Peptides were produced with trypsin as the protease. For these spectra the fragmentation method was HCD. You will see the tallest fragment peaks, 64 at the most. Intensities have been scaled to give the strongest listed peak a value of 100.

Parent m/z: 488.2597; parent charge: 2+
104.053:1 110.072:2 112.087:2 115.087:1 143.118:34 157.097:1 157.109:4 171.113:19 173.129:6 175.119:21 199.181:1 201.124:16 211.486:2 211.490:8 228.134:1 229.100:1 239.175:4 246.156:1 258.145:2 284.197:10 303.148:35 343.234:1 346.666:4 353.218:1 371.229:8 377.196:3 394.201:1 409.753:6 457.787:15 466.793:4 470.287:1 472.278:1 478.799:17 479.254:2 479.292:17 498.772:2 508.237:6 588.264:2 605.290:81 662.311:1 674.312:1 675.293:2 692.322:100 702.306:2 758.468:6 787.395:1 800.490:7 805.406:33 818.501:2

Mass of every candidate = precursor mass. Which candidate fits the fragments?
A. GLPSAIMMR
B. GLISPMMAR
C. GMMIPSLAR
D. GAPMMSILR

GLISPMMAR, choice B. Ion matches (b and y): 3 for A, 12 for B, 2 for C and 1 for D.

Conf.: 0.99
Labelled peaks: M immonium 104.05, R-NH3 immonium 112.09, a2+ 143.12, y1-H2O+ 157.11, b2+ 171.11, int. IS-CO 173.13, y1+ 175.12, int. IS 201.12, int. PM 229.10, y2+ 246.16, b3+ 284.20, y5++ 303.15, a4+ 343.23, y6++ 346.67, b4-H2O+ 353.22, b4+ 371.23, y3+ 377.20, y7-H2O++ 394.20, precursor-H2O++ 479.25, y4+ 508.24, y5-NH3+ 588.26, y5+ 605.29, y6-H2O+ 674.31, y6-NH3+ 675.29, y6+ 692.32, y7-H2O+ 787.40, y7+ 805.41